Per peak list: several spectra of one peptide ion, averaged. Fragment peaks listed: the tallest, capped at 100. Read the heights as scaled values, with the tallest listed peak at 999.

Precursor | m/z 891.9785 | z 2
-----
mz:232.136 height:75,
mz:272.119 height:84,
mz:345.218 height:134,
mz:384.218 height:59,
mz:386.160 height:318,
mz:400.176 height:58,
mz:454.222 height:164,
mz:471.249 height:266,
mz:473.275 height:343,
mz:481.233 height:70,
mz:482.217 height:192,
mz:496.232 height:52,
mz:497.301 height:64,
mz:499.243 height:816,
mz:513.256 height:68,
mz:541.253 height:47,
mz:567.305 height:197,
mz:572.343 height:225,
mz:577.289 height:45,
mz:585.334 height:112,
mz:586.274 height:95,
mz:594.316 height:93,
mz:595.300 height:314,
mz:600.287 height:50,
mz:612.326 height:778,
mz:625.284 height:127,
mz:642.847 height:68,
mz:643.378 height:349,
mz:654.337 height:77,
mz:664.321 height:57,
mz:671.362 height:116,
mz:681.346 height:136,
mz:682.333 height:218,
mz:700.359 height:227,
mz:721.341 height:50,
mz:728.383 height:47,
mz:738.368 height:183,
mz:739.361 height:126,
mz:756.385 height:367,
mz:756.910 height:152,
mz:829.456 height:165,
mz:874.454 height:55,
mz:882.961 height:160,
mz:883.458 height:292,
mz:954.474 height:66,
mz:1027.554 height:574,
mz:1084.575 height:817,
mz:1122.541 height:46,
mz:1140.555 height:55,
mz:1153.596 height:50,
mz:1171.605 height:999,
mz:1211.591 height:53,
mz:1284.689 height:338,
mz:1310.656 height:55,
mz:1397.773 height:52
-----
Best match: DGVNLLSGPTWAVQLGR
Confidence: very strong, 99%
Next best: -
PTMs: none | Molecular formula: C79H127N23O24 | Intensity explained: 83% | Bond coverage: 12 of 16 | Stretches of unproven order: D1-V3, P9-T10, G16-R17
Assigned peaks:
232.136 y2
345.218 y3
473.275 y4
572.343 y5
643.378 y6
829.456 y7
1027.554 y9
1084.575 y10
1171.605 y11
1284.689 y12
642.847 y12++
1397.773 y13
272.119 b3
386.160 b4
499.243 b5
612.326 b6
756.385 b8
954.474 b10
1140.555 b11
1211.591 b12
1310.656 b13
1153.596 y11-H2O
481.233 b5-H2O
482.217 b5-NH3
594.316 b6-H2O
595.300 b6-NH3
681.346 b7-H2O
682.333 b7-NH3
738.368 b8-H2O
1122.541 b11-H2O
471.249 a5
728.383 a8
882.961 precursor-H2O++
883.458 precursor-NH3++
384.218 int GVNL
739.361 b8-H2O M+1

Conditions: Organism(s): Zea mays. The data were collected using CID fragmentation.